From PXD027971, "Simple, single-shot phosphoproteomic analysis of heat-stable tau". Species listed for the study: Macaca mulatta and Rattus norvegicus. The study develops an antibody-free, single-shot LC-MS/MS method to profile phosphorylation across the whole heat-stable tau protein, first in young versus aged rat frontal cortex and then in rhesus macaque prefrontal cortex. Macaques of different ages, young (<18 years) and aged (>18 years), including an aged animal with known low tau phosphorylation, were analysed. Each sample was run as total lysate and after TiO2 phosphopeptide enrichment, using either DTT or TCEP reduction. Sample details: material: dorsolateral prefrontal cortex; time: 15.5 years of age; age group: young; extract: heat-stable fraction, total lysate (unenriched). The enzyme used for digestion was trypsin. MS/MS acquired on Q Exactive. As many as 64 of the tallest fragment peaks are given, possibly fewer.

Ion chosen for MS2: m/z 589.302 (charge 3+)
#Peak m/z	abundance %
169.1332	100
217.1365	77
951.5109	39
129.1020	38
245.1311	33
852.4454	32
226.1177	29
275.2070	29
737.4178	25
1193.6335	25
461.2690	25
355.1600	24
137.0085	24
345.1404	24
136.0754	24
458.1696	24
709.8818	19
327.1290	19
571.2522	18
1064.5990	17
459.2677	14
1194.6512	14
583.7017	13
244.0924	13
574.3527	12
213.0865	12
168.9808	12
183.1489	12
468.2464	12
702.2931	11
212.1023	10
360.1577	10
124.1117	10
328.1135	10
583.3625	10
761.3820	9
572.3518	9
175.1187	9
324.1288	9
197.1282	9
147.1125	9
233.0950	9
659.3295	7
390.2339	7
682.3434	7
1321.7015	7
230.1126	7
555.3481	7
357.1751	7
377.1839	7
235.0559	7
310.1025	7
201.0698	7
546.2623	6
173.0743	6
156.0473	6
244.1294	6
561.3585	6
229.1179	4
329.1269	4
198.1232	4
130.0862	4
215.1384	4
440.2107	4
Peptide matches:
- LMCPQEIVDYIADKK, probability 99%
Mods: none
Monoisotopic mass: 1764.8790 Da
Bond coverage: 13 of 14
Neutral mass: 1764.884 Da
Explained peaks:
* 147.1125 = y(1)+
* 275.2070 = y(2)+
* 390.2339 = y(3)+
* 461.2690 = y(4)+
* 574.3527 = y(5)+
* 737.4178 = y(6)+
* 852.4454 = y(7)+
* 951.5109 = y(8)+
* 1064.5990 = y(9)+
* 1193.6335 = y(10)+
* 1321.7015 = y(11)+
* 709.8818 = y(12)++
* 761.3820 = y(13)++
* 245.1311 = b(2)+
* 702.2931 = b(6)+
* 129.1020 = y(1)-H2O+
* 130.0862 = y(1)-NH3+
* 217.1365 = a(2)+
* 329.1269 = CPQ internal
* 355.1600 = PQE internal
* 458.1696 = CPQE internal
* 468.2464 = PQEI internal
* 682.3434 = PQEIVD internal
* 136.0754 = imm(Y)